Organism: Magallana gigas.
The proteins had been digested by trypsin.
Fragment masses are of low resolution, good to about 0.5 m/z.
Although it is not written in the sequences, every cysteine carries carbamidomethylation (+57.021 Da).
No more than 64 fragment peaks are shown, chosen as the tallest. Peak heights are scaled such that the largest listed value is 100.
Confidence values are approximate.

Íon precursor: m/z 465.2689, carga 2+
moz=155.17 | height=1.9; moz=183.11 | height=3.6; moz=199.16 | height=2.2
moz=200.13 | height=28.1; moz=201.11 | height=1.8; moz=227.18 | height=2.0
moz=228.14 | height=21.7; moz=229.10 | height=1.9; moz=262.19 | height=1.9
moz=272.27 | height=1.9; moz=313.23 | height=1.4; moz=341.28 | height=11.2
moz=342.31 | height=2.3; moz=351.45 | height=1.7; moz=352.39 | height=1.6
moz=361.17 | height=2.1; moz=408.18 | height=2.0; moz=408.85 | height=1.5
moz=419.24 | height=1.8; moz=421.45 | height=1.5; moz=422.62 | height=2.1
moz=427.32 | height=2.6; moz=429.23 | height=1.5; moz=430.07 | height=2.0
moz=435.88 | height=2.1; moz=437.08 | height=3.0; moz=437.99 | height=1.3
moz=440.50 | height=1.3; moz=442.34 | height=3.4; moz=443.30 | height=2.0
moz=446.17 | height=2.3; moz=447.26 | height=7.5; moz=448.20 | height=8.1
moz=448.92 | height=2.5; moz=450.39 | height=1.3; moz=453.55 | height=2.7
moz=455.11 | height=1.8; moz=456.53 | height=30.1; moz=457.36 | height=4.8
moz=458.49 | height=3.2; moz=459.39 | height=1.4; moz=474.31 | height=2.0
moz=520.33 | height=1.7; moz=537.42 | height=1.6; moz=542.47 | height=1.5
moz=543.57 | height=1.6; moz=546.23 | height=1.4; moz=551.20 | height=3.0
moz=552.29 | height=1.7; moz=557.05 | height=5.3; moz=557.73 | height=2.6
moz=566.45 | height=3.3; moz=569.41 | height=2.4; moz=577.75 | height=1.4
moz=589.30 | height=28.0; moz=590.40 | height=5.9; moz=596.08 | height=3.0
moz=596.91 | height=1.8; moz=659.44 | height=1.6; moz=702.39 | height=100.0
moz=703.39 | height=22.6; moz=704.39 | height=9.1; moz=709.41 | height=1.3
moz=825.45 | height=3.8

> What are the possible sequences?
NLLDIVDK 99%

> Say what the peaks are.
a2 (200.13); b2 (228.14); b3 (341.28); y3 (361.17); precursor-H2O^2+ (456.53); b5 (569.41); y5 (589.30); y5 iso1 (590.40); y6 (702.39); y6 iso1 (703.39)

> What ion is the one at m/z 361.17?
The identity of the m/z 361.17 peak is y3: the last 3 residues (VDK), charge 1+.

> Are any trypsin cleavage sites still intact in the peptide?
None present.

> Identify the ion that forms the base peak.
That's y6 at m/z 702.39, in other words the last 6 residues (LDIVDK), charge 1+.